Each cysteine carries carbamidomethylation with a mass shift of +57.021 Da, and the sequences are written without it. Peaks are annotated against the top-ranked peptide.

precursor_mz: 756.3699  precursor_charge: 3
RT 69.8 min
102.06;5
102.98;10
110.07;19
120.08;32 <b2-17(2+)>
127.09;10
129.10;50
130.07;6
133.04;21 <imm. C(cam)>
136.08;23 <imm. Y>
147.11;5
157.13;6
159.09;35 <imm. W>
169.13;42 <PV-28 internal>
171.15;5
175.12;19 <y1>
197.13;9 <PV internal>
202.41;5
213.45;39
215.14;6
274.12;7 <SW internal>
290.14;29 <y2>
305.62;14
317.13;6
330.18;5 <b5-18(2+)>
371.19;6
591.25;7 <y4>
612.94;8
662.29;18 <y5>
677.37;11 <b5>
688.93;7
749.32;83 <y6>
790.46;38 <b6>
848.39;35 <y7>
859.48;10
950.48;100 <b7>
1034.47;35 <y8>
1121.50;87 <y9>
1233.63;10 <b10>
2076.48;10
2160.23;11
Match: RVYK[Carbamyl]SLCPVSWVSAWDDR
Confidence: 90%
Calculated mass: 2266.0953 Da; Explained intensity: 73%; Bonds covered: 11 of 17; Species: Mus musculus; Precursor neutral mass: 2266.088 Da; Residues whose order the peaks leave open: R1-S5, P8-V9, W15-D16

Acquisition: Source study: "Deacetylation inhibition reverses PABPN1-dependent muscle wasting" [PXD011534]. Source organism: Mus musculus. Recorded for this sample: genotype: PABPN1 knockdown (shRNA); extract: acetyl-lysine peptide enrichment. Proteolytic enzyme: trypsin. Data acquired on Q Exactive.